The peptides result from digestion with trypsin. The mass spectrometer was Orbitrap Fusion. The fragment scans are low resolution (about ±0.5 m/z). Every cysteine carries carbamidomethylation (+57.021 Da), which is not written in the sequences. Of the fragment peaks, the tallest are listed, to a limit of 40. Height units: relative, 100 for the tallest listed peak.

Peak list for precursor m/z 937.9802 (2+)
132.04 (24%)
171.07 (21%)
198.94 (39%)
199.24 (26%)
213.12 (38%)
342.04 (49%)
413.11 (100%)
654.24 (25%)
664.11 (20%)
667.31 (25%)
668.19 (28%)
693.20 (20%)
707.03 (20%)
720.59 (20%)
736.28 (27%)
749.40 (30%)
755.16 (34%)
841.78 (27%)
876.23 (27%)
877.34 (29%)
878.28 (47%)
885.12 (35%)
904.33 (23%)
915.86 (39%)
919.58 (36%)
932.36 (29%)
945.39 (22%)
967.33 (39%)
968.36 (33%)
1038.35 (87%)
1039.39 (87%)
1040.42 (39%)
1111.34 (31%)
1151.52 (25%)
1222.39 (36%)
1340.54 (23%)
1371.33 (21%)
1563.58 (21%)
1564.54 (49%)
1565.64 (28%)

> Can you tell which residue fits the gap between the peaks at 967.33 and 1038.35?
The distance between the peaks is 71.02, which fits the residue mass of alanine (A), 71.04.

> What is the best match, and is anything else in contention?
VVIPDEAIAGQDYEVTR
Confidence: very strong, 99%

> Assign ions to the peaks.
1038.35 (y(9)) | 198.94 (b(2)) | 967.33 (y(8)) | 1222.39 (y(11)) | 1151.52 (y(10)) | 667.31 (y(5)) | 171.07 (a(2)) | 1563.58 (y(14)) | 1371.33 (b(13))

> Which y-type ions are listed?
y5, y8, y9, y10, y11 and y14.

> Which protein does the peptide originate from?
Na-Ca exchanger/integrin-beta4 (Tery_3408, Q10Z15), residues 249 to 265.

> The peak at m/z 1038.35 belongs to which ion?
That's y(9) at m/z 1038.35, in other words the last 9 residues (AGQDYEVTR), charge 1+.

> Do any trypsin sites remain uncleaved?
Zero.